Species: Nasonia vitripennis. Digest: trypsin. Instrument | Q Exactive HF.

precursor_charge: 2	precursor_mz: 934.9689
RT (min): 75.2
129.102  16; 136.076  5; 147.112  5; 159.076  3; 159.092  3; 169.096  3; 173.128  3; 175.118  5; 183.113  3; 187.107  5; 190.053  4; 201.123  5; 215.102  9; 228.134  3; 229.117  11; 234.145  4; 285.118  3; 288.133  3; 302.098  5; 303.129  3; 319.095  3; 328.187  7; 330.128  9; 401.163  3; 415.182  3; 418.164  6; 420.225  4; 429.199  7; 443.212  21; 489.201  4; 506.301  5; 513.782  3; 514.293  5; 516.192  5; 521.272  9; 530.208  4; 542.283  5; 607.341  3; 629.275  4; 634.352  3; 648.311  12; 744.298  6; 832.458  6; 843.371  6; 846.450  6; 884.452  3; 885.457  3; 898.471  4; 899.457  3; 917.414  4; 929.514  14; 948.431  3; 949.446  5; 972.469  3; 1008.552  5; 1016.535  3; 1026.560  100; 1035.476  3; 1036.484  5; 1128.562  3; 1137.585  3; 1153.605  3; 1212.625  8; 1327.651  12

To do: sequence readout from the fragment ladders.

Precursor neutral mass is 1867.923 Da (m/z 934.9689, charge state 2+).

y series (read from the C-terminus; start 19.018, water plus a proton):
y1 147.112: +128.094 = K
y2 234.145: +87.033 = S
y3 420.225: +186.080 = W
y4 521.272: +101.047 = T
y5 634.352: +113.080 = L/I
y7 832.458: +198.106 = a gap that may be P + T (this step gives no order)
y8 929.514: +97.056 = P
y9 1026.560: +97.046 = P
y? 1212.625: +186.065 = a gap that may be W, or A + D, or E + G (this step gives no order)
y? 1327.651: +115.026 = D
How far from the last y ion to MH+? 541.28 = a stretch that the mass alone does not identify

b ions in order from the N-terminus, measured from a proton (1.007):
b2 229.117: +228.110 = a gap that may be D + L/I, or E + V, or M + P (this step gives no order)
b3 328.187: +99.070 = V
b4 443.212: +115.025 = D
b5 542.283: +99.071 = V
b? 843.371: +301.088 = a gap that may be D + W (this step gives no order)

These singly charged ions give only part of the sequence: (228.110 Da)VDVD(186.065 Da)PP(198.106 Da)LTWSK. Mass does not tell L from I, so L stands for either.

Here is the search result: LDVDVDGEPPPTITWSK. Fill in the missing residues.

LD weighs 228.111, for the gap of 228.110.
GE weighs 186.064, for the gap of 186.065.
PT weighs 198.100, for the gap of 198.106.
Whole peptide: calculated 1867.920 Da, measured 1867.923.

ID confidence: very high
Peak identities: 147.112 y1; 234.145 y2; 420.225 y3; 521.272 y4; 634.352 y5; 832.458 y7; 929.514 y8; 1026.560 y9; 513.782 y9++; 1212.625 y11; 1327.651 y12; 229.117 b2; 328.187 b3; 443.212 b4; 542.283 b5; 843.371 b8; 129.102 y1-H2O; 1008.552 y9-H2O; 1137.585 y10-H2O; 201.123 a2; 187.107 internal DV-CO; 215.102 internal DV; 288.133 internal TW; 302.098 internal DGE; 330.128 internal DVD; 401.163 internal VDGE; 429.199 internal DVDV; 506.301 internal PPPTI; 607.341 internal PPPTIT; 159.092 W immonium